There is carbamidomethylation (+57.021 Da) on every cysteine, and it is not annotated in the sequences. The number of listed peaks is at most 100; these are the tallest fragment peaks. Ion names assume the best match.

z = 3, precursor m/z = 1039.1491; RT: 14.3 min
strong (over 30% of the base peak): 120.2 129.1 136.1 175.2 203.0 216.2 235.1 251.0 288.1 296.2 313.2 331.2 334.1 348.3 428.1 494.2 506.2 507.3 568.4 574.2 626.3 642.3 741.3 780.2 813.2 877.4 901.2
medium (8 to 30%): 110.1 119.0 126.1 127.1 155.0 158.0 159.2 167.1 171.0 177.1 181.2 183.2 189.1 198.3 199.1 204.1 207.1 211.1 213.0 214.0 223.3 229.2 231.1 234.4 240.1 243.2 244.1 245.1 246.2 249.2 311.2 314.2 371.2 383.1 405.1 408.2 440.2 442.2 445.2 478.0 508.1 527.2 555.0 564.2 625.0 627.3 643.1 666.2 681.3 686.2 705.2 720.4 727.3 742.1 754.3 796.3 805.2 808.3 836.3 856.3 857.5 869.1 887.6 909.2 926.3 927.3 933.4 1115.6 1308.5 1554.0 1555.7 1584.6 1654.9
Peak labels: 175.2 -> y1 +R | 383.1 -> y3 +HA | 626.3 -> y5 +NE | 741.3 -> y6 +D | 371.2 -> y6(2+) | 856.3 -> y7 +D | 927.3 -> y8 +A | 203.0 -> b2 +AM | 288.1 -> a3 | 1115.6 -> y10 or b11-H2O | 110.1 -> Imm-H | 120.2 -> Imm-F | 136.1 -> Imm-Y | 627.3 -> y5 isotope | 742.1 -> y6 isotope
Peptide matches:
1. AMIPPTPLPTNDVDVYFETSADDNEHAR, strong
Theoretical neutral mass: 3114.4240 Da
Precursor error: +0.5 ppm
Bond coverage: 7 of 27
Neutral mass: 3114.425 Da
Residues the ladder does not order: A1-M2, I3-S20, N24-E25, H26-A27

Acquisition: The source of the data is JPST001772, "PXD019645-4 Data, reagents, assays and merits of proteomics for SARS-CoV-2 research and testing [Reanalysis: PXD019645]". The proteins had been digested by trypsin. Data were collected on Orbitrap Fusion Lumos. The fragment scans are low resolution (about ±0.5 m/z).